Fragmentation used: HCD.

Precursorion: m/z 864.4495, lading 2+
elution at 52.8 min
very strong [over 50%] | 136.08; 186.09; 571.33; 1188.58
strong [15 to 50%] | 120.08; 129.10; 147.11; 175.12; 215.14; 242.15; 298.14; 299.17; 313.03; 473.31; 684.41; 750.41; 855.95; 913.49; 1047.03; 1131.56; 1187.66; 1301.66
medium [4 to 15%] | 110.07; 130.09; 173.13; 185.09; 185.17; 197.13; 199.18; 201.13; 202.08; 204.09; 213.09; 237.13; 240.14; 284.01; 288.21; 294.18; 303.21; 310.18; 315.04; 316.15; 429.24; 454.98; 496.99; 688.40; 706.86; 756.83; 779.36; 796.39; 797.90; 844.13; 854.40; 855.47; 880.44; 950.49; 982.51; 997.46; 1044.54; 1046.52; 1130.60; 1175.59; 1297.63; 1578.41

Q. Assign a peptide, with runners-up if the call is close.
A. GQLQLGSMYYNGIGVK
Confidence in the match: 0.99

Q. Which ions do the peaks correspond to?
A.
* 129.10 = y1-H2O+
* 130.09 = y1-NH3+
* 136.08 = Y immonium
* 147.11 = y1+
* 186.09 = b2+
* 299.17 = b3+
* 303.21 = y3+
* 473.31 = y5+
* 706.86 = y13-NH3++
* 750.41 = y7+
* 855.95 = parent-NH3++
* 913.49 = y8+
* 1044.54 = y9+
* 1131.56 = y10+
* 1188.58 = y11+
* 1301.66 = y12+